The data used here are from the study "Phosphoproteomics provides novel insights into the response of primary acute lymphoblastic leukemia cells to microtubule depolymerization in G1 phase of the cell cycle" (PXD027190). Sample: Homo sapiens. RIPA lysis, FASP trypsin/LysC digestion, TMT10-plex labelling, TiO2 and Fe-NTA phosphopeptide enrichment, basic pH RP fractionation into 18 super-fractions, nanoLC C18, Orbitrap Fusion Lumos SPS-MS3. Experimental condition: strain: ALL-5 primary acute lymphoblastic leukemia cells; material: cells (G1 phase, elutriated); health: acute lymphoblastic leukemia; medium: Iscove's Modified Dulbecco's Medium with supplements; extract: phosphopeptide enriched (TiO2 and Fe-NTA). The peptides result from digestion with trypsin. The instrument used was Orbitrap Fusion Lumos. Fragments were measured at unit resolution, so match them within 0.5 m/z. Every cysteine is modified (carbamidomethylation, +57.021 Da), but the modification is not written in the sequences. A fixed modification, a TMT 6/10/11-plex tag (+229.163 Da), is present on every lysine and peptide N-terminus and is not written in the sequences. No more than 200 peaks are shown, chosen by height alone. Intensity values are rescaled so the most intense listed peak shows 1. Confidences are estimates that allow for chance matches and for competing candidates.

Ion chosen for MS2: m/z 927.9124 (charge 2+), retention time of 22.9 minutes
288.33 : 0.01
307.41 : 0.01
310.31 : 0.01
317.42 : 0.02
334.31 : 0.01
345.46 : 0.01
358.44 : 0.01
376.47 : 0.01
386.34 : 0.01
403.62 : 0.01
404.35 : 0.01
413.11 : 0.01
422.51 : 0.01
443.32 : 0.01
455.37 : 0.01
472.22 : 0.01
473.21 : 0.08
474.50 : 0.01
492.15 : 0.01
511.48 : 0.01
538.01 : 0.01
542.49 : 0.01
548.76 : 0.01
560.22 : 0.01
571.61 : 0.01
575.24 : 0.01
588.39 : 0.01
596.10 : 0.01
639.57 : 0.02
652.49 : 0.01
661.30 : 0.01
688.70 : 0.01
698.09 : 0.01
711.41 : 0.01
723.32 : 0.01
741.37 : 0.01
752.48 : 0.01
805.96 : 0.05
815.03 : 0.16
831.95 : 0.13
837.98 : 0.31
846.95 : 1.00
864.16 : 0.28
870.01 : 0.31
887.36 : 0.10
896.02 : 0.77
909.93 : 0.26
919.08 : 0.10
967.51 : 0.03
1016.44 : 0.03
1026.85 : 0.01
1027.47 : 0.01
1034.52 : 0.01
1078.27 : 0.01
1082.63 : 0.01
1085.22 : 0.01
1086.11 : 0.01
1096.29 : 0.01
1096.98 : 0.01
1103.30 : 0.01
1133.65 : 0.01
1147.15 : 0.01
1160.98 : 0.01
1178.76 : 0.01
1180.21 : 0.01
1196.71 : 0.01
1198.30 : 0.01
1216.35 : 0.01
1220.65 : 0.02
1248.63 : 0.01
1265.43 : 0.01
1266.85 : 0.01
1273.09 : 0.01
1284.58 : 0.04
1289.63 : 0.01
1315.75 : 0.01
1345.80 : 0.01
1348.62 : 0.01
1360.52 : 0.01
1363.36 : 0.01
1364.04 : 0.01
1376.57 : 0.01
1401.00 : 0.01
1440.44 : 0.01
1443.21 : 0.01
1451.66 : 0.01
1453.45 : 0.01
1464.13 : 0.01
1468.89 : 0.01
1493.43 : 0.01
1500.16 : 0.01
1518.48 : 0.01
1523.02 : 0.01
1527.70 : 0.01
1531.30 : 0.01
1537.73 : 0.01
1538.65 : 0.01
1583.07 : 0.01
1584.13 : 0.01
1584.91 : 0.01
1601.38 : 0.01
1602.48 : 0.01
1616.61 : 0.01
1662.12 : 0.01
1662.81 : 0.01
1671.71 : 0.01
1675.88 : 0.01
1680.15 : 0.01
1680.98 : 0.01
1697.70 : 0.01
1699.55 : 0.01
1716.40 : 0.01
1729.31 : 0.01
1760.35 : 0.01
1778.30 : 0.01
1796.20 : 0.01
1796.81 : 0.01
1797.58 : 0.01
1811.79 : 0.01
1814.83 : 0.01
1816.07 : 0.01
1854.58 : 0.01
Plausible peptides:
  SSS(+79.97)STEQSLM(+15.99)M(+15.99)GLR (confidence 55%)
  SS(+79.97)SSTEQSLM(+15.99)M(+15.99)GLR (confidence 25%)
  S(+79.97)SSSTEQSLM(+15.99)M(+15.99)GLR (confidence 5%)
  none of these (confidence 15%)
Species: Homo sapiens
Neutral mass: 1853.810 Da
Fragment assignments (best match): y8 at 967.51, y11 at 1284.58, b7 at 1016.44, b3-H3PO4 at 473.21, p-H2O^2 at 919.08